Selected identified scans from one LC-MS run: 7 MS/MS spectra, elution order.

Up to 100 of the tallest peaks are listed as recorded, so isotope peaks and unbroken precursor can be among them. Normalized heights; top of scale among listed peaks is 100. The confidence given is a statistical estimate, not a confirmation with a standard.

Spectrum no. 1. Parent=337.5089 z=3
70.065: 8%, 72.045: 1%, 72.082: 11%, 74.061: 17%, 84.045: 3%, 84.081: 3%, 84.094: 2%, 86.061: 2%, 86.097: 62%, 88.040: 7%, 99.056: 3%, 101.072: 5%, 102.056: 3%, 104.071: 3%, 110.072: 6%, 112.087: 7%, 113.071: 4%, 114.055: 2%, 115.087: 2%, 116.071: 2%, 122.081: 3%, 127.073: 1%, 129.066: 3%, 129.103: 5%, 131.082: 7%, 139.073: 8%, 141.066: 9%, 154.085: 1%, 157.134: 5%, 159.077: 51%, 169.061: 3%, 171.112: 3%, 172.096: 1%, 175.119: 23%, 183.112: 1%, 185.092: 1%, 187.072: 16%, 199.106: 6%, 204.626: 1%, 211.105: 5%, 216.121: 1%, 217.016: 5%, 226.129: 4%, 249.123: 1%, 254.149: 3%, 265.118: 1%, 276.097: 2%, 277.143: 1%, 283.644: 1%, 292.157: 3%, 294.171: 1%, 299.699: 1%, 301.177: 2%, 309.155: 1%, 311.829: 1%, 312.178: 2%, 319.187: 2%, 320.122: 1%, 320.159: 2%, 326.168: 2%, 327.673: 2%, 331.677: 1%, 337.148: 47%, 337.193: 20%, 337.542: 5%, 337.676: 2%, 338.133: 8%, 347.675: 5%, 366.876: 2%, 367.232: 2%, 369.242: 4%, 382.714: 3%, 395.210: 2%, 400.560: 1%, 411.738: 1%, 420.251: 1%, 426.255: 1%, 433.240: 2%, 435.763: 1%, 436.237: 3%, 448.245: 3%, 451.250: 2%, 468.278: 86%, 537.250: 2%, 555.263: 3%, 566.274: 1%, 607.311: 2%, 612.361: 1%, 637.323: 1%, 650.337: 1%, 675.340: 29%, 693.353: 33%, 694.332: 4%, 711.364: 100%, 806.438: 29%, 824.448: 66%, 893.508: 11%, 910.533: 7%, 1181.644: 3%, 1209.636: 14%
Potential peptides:
- DAIGADHRR (firm)
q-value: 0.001; Species: Homo sapiens
Marked peaks:
175.119	y1 +R
468.278	y3 +HR
292.157	y4 2+ +D
327.673	y5 2+ +A
711.364	y6 +G
824.448	y7 +I
448.245	y8 2+ +A
187.072	b2 +DA
451.250	y3-NH3
226.129	y3-NH3 2+
566.274	y4-NH3
283.644	y4-NH3 2+
637.323	y5-NH3
693.353	y6-H2O
694.332	y6-NH3
347.675	y6-NH3 2+
806.438	y7-H2O
169.061	b2-H2O
88.040	a1
159.077	a2
101.072	int. GA-CO
129.066	int. GA
171.112	int. IG
86.097	Imm-L/I
110.072	Imm-H
112.087	Imm-R-NH3

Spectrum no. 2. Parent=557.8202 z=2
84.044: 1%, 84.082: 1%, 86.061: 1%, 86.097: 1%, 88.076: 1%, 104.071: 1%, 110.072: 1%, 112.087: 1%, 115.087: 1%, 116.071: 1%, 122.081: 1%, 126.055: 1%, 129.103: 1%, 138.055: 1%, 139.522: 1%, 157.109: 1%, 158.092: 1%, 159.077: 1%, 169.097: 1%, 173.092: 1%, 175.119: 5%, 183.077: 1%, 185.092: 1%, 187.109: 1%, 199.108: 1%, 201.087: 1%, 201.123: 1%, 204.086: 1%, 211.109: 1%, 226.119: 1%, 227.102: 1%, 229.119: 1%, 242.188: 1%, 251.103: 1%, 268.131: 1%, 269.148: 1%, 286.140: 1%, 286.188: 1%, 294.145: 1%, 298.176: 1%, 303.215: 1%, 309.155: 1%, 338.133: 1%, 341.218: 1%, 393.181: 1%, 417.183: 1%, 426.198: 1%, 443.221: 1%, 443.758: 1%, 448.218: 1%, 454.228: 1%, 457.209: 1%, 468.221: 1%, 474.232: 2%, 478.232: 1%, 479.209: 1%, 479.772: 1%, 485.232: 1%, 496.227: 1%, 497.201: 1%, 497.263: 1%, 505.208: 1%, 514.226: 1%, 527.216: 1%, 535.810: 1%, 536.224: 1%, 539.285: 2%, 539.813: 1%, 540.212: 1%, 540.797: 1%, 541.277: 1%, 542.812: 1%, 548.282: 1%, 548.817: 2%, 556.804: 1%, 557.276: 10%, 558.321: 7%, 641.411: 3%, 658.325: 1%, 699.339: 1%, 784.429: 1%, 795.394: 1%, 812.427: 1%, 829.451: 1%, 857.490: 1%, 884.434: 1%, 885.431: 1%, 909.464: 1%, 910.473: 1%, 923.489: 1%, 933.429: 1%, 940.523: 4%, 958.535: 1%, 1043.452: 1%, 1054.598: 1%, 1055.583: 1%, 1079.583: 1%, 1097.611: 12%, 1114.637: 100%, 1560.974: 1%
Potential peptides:
- RTSEPQLKR (good)
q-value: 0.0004; Species: Homo sapiens
Marked peaks:
175.119	y1 +R
303.215	y2 +K
641.411	y5 +PQL
857.490	y7 +SE
958.535	y8 +T
479.772	y8 2+
474.232	b4
699.339	b6 +PQ
812.427	b7 +L
940.523	b8 +K
157.109	y1-H2O
158.092	y1-NH3
286.188	y2-NH3
457.209	b4-NH3
795.394	b7-NH3
923.489	b8-NH3
784.429	a7
548.817	parent-H2O 2+
1114.637	parent
84.044	Imm-E-H2O
84.082	Imm-K-NH3
86.097	Imm-L/I
112.087	Imm-R-NH3

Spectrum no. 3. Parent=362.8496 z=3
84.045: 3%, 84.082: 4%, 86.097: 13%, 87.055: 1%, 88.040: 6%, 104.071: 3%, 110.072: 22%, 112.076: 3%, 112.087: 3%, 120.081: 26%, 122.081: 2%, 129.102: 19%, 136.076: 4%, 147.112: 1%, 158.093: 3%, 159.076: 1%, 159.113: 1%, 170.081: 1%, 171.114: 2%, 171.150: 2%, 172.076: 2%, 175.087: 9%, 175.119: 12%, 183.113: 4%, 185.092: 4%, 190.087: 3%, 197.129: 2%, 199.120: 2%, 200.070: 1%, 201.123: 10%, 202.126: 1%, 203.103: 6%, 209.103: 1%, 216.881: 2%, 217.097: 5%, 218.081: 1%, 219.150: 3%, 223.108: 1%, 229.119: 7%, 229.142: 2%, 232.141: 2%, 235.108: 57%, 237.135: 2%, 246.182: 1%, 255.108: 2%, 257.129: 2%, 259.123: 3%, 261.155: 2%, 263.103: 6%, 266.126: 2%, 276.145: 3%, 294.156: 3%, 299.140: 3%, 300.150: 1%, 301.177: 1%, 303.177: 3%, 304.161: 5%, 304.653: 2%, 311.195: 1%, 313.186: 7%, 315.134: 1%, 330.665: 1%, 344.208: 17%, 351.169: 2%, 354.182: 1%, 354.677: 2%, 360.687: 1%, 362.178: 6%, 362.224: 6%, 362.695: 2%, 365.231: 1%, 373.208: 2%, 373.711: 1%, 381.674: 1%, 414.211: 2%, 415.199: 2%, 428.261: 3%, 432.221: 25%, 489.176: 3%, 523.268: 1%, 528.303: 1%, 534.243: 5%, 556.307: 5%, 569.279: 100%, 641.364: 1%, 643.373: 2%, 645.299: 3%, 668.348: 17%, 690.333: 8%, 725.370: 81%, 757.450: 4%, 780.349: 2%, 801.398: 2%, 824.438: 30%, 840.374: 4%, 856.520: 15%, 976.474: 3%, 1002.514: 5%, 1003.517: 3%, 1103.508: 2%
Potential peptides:
- DFVGVHQER (firm)
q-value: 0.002; Species: Homo sapiens
Marked peaks:
175.119	y1 +R
304.161	y2 +E
432.221	y3 +Q
569.279	y4 +H
668.348	y5 +V
725.370	y6 +G
824.438	y7 +V
263.103	b2 +DF
158.093	y1-NH3
414.211	y3-H2O
354.182	y6-H2O 2+
354.677	y6-NH3 2+
88.040	a1
235.108	a2
237.135	int. VH
266.126	int. HQ
294.156	int. GVH
84.045	Imm-E-H2O
110.072	Imm-H
112.087	Imm-R-NH3
120.081	Imm-F

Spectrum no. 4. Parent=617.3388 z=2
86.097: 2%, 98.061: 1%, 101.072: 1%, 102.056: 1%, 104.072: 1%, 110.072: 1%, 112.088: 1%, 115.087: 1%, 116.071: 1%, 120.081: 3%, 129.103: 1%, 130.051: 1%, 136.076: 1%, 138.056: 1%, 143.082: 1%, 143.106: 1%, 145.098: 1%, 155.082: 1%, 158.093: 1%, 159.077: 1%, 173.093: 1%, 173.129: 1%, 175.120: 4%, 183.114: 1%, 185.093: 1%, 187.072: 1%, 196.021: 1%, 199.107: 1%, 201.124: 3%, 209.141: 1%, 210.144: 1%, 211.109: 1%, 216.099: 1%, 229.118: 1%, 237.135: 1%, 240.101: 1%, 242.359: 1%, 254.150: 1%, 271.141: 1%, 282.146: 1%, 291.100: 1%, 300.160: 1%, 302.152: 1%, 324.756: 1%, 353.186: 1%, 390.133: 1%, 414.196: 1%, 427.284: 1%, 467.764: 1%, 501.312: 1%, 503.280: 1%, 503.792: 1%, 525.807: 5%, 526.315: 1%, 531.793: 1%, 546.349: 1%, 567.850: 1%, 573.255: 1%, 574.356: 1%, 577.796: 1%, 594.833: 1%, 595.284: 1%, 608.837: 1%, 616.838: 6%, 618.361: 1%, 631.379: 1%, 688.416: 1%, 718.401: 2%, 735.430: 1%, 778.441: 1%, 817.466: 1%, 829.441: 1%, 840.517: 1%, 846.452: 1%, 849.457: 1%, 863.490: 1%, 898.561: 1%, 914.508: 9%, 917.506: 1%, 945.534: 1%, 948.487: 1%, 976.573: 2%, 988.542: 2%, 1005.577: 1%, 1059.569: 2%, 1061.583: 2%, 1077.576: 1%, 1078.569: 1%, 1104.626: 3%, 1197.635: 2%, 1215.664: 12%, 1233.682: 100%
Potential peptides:
- EVAAQSGFIRR (good)
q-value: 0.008; Species: Homo sapiens
Marked peaks:
175.120	y1 +R
735.430	y6
863.490	y7 +Q
467.764	y8 2+ +A
1005.577	y9 +A
503.280	y9 2+
1104.626	y10 +V
229.118	b2 +EV
300.160	b3 +A
1059.569	b10
158.093	y1-NH3
427.284	y3-NH3
574.356	y4-NH3
631.379	y5-NH3
718.401	y6-NH3
846.452	y7-NH3
917.506	y8-NH3
988.542	y9-NH3
211.109	b2-H2O
282.146	b3-H2O
353.186	b4-H2O
102.056	a1
201.124	a2
608.837	parent-NH3 2+
86.097	Imm-L/I
101.072	Imm-Q
112.088	Imm-R-NH3
120.081	Imm-F

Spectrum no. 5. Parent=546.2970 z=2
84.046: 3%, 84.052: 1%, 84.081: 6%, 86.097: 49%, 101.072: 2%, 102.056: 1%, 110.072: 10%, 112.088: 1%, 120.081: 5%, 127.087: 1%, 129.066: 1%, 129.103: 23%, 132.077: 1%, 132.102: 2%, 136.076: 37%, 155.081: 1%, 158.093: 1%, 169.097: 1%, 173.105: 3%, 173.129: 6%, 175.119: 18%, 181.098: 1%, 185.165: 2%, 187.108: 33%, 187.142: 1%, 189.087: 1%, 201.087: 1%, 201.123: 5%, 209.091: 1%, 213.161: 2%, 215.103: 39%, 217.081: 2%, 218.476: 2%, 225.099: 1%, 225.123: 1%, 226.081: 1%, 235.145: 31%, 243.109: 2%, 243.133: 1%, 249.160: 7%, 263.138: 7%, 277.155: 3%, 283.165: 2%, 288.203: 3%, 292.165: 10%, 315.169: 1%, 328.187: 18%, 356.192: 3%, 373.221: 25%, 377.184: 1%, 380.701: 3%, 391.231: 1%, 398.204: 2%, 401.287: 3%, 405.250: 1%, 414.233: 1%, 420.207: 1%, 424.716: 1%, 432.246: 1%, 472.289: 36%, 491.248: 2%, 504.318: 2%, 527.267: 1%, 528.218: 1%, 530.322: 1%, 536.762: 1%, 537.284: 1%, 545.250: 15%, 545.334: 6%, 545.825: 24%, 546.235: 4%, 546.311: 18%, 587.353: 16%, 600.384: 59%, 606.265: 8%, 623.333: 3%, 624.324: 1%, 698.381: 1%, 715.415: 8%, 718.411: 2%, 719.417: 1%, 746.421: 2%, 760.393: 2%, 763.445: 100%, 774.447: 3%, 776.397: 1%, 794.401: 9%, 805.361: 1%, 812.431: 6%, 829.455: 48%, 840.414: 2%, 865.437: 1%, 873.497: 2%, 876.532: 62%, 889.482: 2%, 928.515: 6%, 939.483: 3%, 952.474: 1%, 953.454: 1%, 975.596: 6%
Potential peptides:
- YVNQGEILR (firm)
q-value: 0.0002; Species: Homo sapiens
Marked peaks:
175.119	y1 +R
288.203	y2 +L
401.287	y3 +I
530.322	y4 +E
587.353	y5 +G
715.415	y6 +Q
829.455	y7 +N
928.515	y8 +V
263.138	b2 +YV
377.184	b3 +N
158.093	y1-NH3
698.381	y6-NH3
812.431	y7-NH3
235.145	a2
537.284	parent-H2O 2+
84.046	Imm-E-H2O
86.097	Imm-L/I
101.072	Imm-Q
102.056	Imm-E
112.088	Imm-R-NH3
136.076	Imm-Y

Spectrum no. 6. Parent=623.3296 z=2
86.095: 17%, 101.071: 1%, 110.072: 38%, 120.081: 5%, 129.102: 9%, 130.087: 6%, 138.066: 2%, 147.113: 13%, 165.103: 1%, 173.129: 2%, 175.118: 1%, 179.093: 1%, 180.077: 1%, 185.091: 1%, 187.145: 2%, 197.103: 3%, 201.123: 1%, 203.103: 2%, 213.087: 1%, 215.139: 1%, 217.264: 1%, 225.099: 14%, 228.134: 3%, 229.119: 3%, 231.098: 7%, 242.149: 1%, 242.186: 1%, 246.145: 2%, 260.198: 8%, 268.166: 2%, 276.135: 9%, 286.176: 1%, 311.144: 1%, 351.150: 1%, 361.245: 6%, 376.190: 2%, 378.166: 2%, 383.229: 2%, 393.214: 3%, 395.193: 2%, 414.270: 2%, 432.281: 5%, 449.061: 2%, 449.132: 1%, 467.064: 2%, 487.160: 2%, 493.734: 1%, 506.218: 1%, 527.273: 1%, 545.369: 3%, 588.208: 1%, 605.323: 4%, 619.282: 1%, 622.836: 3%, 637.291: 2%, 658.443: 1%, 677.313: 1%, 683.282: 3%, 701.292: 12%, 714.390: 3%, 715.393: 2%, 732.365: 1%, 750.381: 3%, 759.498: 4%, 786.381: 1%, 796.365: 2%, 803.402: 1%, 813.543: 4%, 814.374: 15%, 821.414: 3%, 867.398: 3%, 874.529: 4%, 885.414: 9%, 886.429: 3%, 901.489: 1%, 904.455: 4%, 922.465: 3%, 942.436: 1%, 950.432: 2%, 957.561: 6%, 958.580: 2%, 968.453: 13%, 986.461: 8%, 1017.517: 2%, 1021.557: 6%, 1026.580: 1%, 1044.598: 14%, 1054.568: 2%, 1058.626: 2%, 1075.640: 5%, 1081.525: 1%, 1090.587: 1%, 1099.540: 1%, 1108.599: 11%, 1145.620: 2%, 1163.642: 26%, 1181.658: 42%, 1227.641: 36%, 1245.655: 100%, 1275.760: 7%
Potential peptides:
- HSM(ox)DTLLATLK (firm)
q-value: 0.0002; Species: Homo sapiens
Marked peaks:
147.113	y1 +K
260.198	y2 +L
361.245	y3 +T
432.281	y4 +A
545.369	y5 +L
658.443	y6 +L
759.498	y7 +T
874.529	y8 +D
1021.557	y9 +M(ox)
1108.599	y10 +S
225.099	b2 +HS
487.160	b4 +M(ox)D
588.208	b5 +T
701.292	b6 +L
351.150	b6 2+
814.374	b7 +L
885.414	b8 +A
986.461	b9 +T
493.734	b9 2+
1099.540	b10 +L
129.102	y1-H2O
130.087	y1-NH3
242.186	y2-H2O
414.270	y4-H2O
957.561	y9-CH4SO
1044.598	y10-CH4SO
1090.587	y10-H2O
637.291	b6-CH4SO
683.282	b6-H2O
750.381	b7-CH4SO
796.365	b7-H2O
821.414	b8-CH4SO
867.398	b8-H2O
922.465	b9-CH4SO
968.453	b9-H2O
1081.525	b10-H2O
197.103	a2
786.381	a7
1245.655	parent
268.166	int. LAT-H2O
286.176	int. LAT
86.095	Imm-L/I
110.072	Imm-H

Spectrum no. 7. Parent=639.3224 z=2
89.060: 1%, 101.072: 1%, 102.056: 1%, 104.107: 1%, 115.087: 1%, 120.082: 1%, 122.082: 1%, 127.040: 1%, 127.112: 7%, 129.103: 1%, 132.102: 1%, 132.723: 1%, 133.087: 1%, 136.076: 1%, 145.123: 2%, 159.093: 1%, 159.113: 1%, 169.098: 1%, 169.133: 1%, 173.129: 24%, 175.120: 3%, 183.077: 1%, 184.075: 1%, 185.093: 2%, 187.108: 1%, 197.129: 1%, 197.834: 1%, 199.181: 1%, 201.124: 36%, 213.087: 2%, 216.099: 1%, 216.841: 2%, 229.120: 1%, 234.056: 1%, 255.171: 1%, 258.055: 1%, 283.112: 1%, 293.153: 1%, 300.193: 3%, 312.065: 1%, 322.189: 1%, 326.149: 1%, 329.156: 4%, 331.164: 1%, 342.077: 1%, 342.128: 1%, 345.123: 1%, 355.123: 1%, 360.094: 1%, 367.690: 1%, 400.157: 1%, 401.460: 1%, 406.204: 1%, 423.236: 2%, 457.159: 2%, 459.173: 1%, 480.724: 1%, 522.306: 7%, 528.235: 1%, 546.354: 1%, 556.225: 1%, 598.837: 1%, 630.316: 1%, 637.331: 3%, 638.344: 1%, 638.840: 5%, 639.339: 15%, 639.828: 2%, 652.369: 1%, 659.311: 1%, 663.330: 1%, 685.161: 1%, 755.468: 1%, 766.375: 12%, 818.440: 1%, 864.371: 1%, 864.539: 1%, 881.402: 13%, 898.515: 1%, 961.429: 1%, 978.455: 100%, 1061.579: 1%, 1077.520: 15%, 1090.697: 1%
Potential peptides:
- TVVPDEDVTFR (firm)
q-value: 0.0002; Species: Homo sapiens
Marked peaks:
175.120	y1 +R
322.189	y2 +F
423.236	y3 +T
522.306	y4 +V
637.331	y5 +D
766.375	y6 +E
881.402	y7 +D
978.455	y8 +P
1077.520	y9 +V
201.124	b2 +TV
300.193	b3 +V
864.371	y7-NH3
961.429	y8-NH3
480.724	y8-H2O 2+
173.129	a2
630.316	parent-H2O 2+
169.133	int. VP-CO
185.093	int. PD-CO
197.129	int. VP
213.087	int. PD
342.128	int. PDE
457.159	int. PDED
459.173	int. DEDV
556.225	int. PDEDV
102.056	Imm-E
120.082	Imm-F

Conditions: The sample material stems from Homo sapiens. The sample: extract: MHC class I immunoprecipitated peptides. The spectra come from peptides that were not subjected to protease digestion. The experiment used orbitrap as its mass spectrometer.